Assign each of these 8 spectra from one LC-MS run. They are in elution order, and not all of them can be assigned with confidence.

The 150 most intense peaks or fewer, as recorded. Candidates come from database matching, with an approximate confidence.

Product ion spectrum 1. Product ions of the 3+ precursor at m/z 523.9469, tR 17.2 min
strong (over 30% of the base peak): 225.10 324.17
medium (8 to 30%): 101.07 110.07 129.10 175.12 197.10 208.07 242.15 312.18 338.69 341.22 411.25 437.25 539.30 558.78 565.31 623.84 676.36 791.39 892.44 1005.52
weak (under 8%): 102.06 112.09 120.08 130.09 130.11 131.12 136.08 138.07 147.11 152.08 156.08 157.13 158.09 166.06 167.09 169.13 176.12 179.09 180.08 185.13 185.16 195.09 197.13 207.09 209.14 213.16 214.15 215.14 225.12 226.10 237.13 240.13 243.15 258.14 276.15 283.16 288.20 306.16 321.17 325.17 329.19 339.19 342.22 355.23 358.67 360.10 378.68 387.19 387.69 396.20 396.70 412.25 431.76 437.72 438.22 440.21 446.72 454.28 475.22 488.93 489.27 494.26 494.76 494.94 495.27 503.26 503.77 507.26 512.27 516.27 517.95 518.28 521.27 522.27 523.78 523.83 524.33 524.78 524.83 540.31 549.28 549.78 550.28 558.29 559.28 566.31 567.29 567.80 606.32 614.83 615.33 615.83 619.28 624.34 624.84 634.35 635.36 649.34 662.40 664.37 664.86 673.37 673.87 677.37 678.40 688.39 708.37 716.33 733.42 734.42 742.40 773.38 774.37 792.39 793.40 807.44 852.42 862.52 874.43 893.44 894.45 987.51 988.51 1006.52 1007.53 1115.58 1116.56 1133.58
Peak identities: 175.12 y_1; 312.18 y_2; 411.25 y_3; 539.30 y_4; 676.36 y_5; 338.69 y_5++; 791.39 y_6; 396.20 y_6++; 892.44 y_7; 446.72 y_7++; 1005.52 y_8; 503.26 y_8++; 1133.58 y_9; 567.29 y_9++; 623.84 y_10++; 673.37 y_11++; 494.94 y_12+++; 225.10 b_2; 324.17 b_3; 437.25 b_4; 565.31 b_5; 283.16 b_5++; 678.40 b_6; 516.27 b_9++; 158.09 y_1-NH3; 522.27 y_4-NH3; 774.37 y_6-NH3; 387.69 y_6-NH3++; 874.43 y_7-H2O; 437.72 y_7-H2O++; 987.51 y_8-H2O; 494.26 y_8-H2O++; 1115.58 y_9-H2O; 1116.56 y_9-NH3; 558.29 y_9-H2O++; 558.78 y_9-NH3++; 614.83 y_10-H2O++; 664.37 y_11-H2O++; 207.09 b_2-H2O; 306.16 b_3-H2O; 507.26 b_9-H2O++; 197.10 a_2; 517.95 p-H2O+++; 185.16 internal VL-CO; 197.13 internal LT-H2O; 209.14 internal HV-CO; 213.16 internal VL; 214.15 internal LQ-CO; 215.14 internal LT; 237.13 internal HV; 242.15 internal LQ; 341.22 internal VLQ; 355.23 internal LQL; 101.07 Q immonium; 110.07 H immonium; 112.09 R-NH3 immonium; 176.12 y_1 iso1; 226.10 b_2 iso1; 243.15 internal LQ iso1; 325.17 b_3 iso1; 339.19 y_5++ iso1; 342.22 internal VLQ iso1; 396.70 y_6++ iso1; 412.25 y_3 iso1; 438.22 y_7-H2O++ iso1; 494.76 y_8-H2O++ iso1; 495.27 y_12+++ iso1; 503.77 y_8++ iso1; 518.28 p-H2O+++ iso1; 540.31 y_4 iso1; 559.28 y_9-NH3++ iso1; 566.31 b_5 iso1; 567.80 y_9++ iso1; 615.33 y_10-H2O++ iso1; 615.83 y_10-H2O++ iso2; 624.34 y_10++ iso1; 624.84 y_10++ iso2; 664.86 y_11-H2O++ iso1; 673.87 y_11++ iso1; 677.37 y_5 iso1; 792.39 y_6 iso1; 793.40 y_6 iso2; 893.44 y_7 iso1; 894.45 y_7 iso2; 988.51 y_8-H2O iso1; 1006.52 y_8 iso1; 1007.53 y_8 iso2
Candidates, best first:
1. SHVLQLTN(deam)HQVHR, near certain, 99%
Monoisotopic mass: 1568.8172 Da; Backbone bonds with an ion: 12 of 12

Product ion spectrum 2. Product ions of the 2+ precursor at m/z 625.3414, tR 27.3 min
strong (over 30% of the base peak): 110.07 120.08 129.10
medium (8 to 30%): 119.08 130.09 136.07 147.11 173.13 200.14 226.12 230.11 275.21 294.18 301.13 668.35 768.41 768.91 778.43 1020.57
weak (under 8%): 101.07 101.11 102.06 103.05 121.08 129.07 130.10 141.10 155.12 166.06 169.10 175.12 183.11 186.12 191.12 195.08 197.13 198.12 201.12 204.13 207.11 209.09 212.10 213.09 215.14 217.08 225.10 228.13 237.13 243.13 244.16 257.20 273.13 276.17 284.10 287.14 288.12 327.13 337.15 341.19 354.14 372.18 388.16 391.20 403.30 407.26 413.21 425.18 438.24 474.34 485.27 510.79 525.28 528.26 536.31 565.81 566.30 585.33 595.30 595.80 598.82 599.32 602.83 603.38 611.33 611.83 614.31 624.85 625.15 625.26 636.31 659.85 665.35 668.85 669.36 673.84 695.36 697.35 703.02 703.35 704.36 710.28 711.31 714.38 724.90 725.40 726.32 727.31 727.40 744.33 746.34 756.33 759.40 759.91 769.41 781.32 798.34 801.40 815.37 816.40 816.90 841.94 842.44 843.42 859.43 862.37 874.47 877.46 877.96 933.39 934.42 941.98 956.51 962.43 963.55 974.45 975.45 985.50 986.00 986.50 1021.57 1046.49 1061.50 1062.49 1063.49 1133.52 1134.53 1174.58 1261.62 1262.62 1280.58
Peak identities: 147.11 y_1; 294.18 y_2; 407.26 y_3; 536.31 y_4; 665.35 y_5; 778.43 y_6; 963.55 y_7; 1020.57 y_8; 510.79 y_8++; 230.11 b_2; 287.14 b_3; 585.33 b_5; 714.38 b_6; 843.42 b_7; 956.51 b_8; 129.10 y_1-H2O; 130.09 y_1-NH3; 276.17 y_2-H2O; 565.81 y_9-H2O++; 566.30 y_9-NH3++; 212.10 b_2-H2O; 213.09 b_2-NH3; 697.35 b_6-NH3; 413.21 b_7-H2O++; 372.18 internal IEE; 101.07 Q immonium; 101.11 K immonium; 102.06 E immonium; 120.08 F immonium; 121.08 F immonium iso1; 130.10 y_1-H2O iso1; 1021.57 y_8 iso1
Candidates, best first:
1. TQGK(cam)IEELFK, very likely, 90%
Monoisotopic mass: 1248.6714 Da; Backbone bonds with an ion: 8 of 9

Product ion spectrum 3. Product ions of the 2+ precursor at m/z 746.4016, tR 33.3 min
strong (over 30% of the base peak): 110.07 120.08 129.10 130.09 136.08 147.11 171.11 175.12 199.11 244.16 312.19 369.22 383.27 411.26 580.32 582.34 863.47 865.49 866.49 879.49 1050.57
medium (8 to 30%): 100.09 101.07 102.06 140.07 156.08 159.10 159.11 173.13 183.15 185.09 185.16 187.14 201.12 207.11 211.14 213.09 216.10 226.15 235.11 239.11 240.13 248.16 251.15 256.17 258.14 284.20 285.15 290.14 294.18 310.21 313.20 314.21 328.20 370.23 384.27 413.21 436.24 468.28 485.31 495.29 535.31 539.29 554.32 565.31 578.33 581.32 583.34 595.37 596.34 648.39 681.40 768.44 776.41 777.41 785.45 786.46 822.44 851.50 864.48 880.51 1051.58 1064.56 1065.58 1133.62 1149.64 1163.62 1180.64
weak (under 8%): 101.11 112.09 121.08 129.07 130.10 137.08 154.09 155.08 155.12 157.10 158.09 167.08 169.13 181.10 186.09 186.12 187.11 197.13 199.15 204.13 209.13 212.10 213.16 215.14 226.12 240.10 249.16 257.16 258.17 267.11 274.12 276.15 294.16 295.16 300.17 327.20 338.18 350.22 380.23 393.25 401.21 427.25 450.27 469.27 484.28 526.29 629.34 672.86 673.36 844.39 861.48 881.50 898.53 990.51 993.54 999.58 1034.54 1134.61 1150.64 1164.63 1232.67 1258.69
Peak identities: 147.11 y_1; 248.16 y_2; 436.24 y_4; 535.31 y_5; 648.39 y_6; 785.45 y_7; 898.53 y_8; 999.58 y_9; 629.34 y_12++; 672.86 y_13++; 235.11 b_2; 844.39 b_8; 129.10 y_1-H2O; 130.09 y_1-NH3; 881.50 y_8-NH3; 274.12 b_3-H2O; 207.11 a_2; 101.11 K immonium; 110.07 H immonium; 120.08 F immonium; 121.08 F immonium iso1; 130.10 y_1-H2O iso1; 673.36 y_13++ iso1; 786.46 y_7 iso1
Candidates, best first:
1. FSGSNTLHLVSTTK, very likely, 90%
Monoisotopic mass: 1490.7729 Da; Backbone bonds with an ion: 10 of 13; Peptide ends: one end was not made by the enzyme

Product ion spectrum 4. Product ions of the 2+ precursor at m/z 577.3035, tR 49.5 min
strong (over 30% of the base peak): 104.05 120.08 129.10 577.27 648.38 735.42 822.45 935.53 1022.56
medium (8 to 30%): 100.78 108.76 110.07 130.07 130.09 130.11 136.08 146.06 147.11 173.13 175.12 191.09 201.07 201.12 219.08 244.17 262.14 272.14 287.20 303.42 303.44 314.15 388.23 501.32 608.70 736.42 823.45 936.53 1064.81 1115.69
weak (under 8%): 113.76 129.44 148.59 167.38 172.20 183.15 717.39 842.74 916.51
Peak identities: 175.12 y_1; 388.23 y_3; 501.32 y_4; 648.38 y_5; 735.42 y_6; 822.45 y_7; 935.53 y_8; 1022.56 y_9; 219.08 b_2; 272.14 y_2-NH3; 201.07 b_2-H2O; 314.15 b_3-H2O; 191.09 a_2; 173.13 internal SL-CO; 201.12 internal SL; 104.05 M immonium; 120.08 F immonium; 736.42 y_6 iso1; 823.45 y_7 iso1; 936.53 y_8 iso1
Candidates, best first:
1. MSLSSFIVNR, near certain, 99%
Monoisotopic mass: 1152.5961 Da; Backbone bonds with an ion: 8 of 9

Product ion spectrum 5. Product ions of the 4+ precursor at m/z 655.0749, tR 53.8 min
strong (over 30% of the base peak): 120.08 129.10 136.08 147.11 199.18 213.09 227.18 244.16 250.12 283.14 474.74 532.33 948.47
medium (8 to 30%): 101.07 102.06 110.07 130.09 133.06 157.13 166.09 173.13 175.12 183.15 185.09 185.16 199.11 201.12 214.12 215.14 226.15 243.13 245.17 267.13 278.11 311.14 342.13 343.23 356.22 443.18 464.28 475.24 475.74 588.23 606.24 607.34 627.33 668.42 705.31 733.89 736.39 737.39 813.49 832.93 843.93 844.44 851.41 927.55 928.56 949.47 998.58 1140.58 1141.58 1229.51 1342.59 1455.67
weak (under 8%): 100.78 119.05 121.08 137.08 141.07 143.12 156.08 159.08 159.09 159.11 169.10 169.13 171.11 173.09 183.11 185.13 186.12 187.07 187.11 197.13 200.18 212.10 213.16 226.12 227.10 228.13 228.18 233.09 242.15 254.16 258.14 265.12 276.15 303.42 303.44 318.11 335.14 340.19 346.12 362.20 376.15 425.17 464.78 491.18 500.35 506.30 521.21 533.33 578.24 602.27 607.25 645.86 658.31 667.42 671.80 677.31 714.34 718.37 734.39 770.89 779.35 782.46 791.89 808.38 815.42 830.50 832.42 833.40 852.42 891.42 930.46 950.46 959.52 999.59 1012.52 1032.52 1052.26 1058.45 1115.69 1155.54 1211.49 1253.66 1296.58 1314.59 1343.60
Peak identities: 175.12 y_1; 532.33 y_4; 782.46 y_6; 1012.52 y_8; 1140.58 y_9; 1253.66 y_10; 627.33 y_10++; 733.89 y_13++; 815.42 y_14++; 843.93 y_15++; 214.12 internal GGV; 278.11 internal GYG; 335.14 internal NYG; 101.07 Q immonium; 110.07 H immonium; 120.08 F immonium; 136.08 Y immonium; 159.09 W immonium; 121.08 F immonium iso1; 137.08 Y immonium iso1; 533.33 y_4 iso1; 734.39 y_13++ iso1; 844.44 y_15++ iso1; 1141.58 y_9 iso1
Candidates, best first:
1. WYFRNYGYGGVIQDDHIPFLR picked at isotope +1, very likely, 85%
2. something else, long shot, 15%
Monoisotopic mass: 2615.2710 Da; Backbone bonds with an ion: 9 of 20

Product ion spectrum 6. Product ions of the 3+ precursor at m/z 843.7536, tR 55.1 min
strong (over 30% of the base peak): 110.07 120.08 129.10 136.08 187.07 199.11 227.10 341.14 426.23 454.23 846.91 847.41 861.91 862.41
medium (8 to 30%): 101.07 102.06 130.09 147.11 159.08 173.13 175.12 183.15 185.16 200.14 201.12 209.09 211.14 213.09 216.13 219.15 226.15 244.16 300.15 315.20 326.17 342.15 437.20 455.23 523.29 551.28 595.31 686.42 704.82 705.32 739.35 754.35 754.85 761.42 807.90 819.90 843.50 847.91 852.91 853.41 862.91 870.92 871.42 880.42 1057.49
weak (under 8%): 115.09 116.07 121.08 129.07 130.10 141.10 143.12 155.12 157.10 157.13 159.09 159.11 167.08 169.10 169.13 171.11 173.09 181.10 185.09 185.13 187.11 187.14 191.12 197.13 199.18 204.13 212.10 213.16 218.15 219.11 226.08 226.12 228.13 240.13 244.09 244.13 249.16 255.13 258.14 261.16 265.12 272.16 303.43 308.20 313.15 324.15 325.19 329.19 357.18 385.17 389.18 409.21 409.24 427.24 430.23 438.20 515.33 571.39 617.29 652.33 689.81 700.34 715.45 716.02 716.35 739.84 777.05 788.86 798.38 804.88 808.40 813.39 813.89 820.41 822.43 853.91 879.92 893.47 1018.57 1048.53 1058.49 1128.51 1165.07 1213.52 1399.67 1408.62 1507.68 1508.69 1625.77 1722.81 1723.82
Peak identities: none
Candidates, best first: unknown

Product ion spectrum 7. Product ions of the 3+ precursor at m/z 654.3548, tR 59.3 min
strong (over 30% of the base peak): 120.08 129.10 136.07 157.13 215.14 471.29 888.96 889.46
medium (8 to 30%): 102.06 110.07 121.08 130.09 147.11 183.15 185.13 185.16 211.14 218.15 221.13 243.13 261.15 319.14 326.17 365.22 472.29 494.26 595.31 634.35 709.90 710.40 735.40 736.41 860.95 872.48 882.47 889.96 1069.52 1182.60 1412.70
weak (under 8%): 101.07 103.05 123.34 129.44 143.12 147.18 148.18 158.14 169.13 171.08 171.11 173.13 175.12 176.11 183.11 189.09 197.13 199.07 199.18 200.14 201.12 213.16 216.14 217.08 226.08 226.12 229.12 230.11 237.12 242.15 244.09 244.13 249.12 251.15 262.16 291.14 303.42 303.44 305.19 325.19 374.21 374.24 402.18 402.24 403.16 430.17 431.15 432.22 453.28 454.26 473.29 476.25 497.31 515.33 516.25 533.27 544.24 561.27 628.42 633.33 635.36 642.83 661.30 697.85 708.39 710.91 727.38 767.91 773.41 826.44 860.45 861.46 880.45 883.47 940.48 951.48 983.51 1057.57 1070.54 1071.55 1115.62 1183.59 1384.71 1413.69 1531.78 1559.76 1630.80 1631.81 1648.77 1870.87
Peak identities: 147.11 y_1; 261.15 y_2; 374.24 y_3; 471.29 y_4; 634.35 y_5; 735.40 y_6; 882.47 y_7; 983.51 y_8; 773.41 y_13++; 243.13 b_2; 561.27 b_5; 129.10 y_1-H2O; 130.09 y_1-NH3; 244.13 y_2-NH3; 453.28 y_4-H2O; 454.26 y_4-NH3; 544.24 b_5-NH3; 215.14 a_2; 533.27 a_5; 319.14 internal NGF; 325.19 internal PLN; 374.21 internal YPL; 432.22 internal NGFL; 102.06 E immonium; 120.08 F immonium; 136.07 Y immonium; 121.08 F immonium iso1; 216.14 a_2 iso1; 262.16 y_2 iso1; 472.29 y_4 iso1; 473.29 y_4 iso2; 635.36 y_5 iso1; 736.41 y_6 iso1; 883.47 y_7 iso1
Candidates, best first:
1. IENGFLSKSTFTYPLNK picked at isotope +2, very likely, 85%
2. something else, long shot, 15%
Monoisotopic mass: 1958.0149 Da; Backbone bonds with an ion: 11 of 16

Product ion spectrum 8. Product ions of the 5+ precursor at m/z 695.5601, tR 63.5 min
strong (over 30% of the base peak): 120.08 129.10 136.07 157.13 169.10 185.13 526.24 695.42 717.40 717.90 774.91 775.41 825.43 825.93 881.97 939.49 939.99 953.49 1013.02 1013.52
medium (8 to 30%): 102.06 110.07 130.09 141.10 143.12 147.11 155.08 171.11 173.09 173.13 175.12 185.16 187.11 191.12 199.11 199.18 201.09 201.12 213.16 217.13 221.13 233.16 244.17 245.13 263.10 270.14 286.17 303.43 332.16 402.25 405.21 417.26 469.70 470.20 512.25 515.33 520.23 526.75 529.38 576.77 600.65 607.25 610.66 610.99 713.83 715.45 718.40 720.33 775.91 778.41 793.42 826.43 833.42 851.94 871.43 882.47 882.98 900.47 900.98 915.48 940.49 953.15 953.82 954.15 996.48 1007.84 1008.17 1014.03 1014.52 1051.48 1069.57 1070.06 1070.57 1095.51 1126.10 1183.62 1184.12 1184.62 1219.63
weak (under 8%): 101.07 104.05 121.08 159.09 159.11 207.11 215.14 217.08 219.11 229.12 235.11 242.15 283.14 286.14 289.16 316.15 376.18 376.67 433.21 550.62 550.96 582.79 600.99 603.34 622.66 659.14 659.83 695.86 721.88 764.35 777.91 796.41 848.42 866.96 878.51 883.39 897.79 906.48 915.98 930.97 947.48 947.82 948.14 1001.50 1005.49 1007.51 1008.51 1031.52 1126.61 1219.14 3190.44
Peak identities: 175.12 y_1; 529.38 y_4; 878.51 y_7; 717.40 y_12++; 774.91 y_13++; 825.43 y_14++; 550.62 y_14+++; 881.97 y_15++; 939.49 y_16++; 1013.02 y_17++; 1069.57 y_18++; 1126.10 y_19++; 1183.62 y_20++; 1219.14 y_21++; 953.15 y_25+++; 1007.51 y_26+++; 185.13 b_2; 286.17 b_3; 930.97 y_16-NH3++; 659.83 b_13-H2O++; 157.13 a_2; 141.10 internal PA-CO; 169.10 internal PA; 171.11 internal TP-CO; 199.11 internal TP; 201.12 internal DI-CO; 207.11 internal AY-CO; 215.14 internal IT; 217.08 internal TD; 229.12 internal DI; 235.11 internal AY; 263.10 internal FD; 270.14 internal TPA; 332.16 internal PAY; 376.18 internal IFD; 433.21 internal TPAY; 607.25 internal PAN(deam)HAD; 110.07 H immonium; 120.08 F immonium; 136.07 Y immonium; 121.08 F immonium iso1; 550.96 y_14+++ iso1; 717.90 y_12++ iso1; 718.40 y_12++ iso2; 775.41 y_13++ iso1; 775.91 y_13++ iso2; 825.93 y_14++ iso1; 826.43 y_14++ iso2; 882.47 y_15++ iso1; 882.98 y_15++ iso2; 939.99 y_16++ iso1; 940.49 y_16++ iso2; 953.49 y_25+++ iso1; 953.82 y_25+++ iso2; 954.15 y_25+++ iso3; 1007.84 y_26+++ iso1; 1008.17 y_26+++ iso2; 1008.51 y_26+++ iso3; 1013.52 y_17++ iso1; 1014.03 y_17++ iso2; 1014.52 y_17++ iso3; 1070.06 y_18++ iso1; 1070.57 y_18++ iso2; 1126.61 y_19++ iso1; 1184.12 y_20++ iso1; 1184.62 y_20++ iso2; 1219.63 y_21++ iso1
Candidates, best first:
1. AITPAYPAN(deam)HADIIFDITDGNLRDSFDIIKR, likely, 70%
2. AITPAYPANHADIIFDITDGNLRDSFDIIKR picked at isotope +1, long shot, 15%
3. something else, long shot, 15%

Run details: Enzyme: trypsin. For these measurements the instrument was Q Exactive HF-X.